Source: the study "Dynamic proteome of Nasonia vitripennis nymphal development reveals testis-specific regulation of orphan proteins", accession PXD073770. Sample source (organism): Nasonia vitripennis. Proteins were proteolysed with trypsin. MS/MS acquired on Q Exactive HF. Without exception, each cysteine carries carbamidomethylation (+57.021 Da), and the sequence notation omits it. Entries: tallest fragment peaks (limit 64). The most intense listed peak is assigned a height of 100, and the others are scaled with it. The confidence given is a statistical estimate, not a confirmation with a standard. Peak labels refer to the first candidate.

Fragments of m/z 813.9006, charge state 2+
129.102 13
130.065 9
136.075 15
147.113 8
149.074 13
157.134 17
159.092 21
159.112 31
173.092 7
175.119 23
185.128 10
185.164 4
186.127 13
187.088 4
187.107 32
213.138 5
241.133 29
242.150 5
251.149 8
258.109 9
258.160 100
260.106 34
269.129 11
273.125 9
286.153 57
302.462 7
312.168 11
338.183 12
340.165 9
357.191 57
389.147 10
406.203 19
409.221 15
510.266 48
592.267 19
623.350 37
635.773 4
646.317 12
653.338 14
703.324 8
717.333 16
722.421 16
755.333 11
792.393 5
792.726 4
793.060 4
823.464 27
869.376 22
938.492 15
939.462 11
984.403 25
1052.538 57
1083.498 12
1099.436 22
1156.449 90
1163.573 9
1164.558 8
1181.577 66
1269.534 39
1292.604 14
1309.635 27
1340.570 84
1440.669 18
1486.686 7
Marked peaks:
* 136.075 = immonium Y
* 159.112 = a2
* 175.119 = y1
* 187.107 = b2
* 338.183 = y2
* 389.147 = internal MQE
* 409.221 = y3
* 510.266 = y4
* 623.350 = y5
* 646.317 = y11-H2O++
* 722.421 = y6
* 823.464 = y7
* 938.492 = y8
* 1052.538 = y9
* 1163.573 = y10-H2O
* 1164.558 = y10-NH3
* 1181.577 = y10
* 1292.604 = y11-NH3
* 1309.635 = y11
* 1440.669 = y12
Shortlist:
1) SVMQENDTVITAYR (0.90)
Mods: none
Molecular formula: C68H111N19O25S
Calculated mass: 1625.7719 Da
Error: +9.0 ppm
Explained intensity: 36%
Bonds covered: 12 of 13
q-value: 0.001
Measured neutral mass: 1625.787 Da
Residues the ladder does not order: S1-V2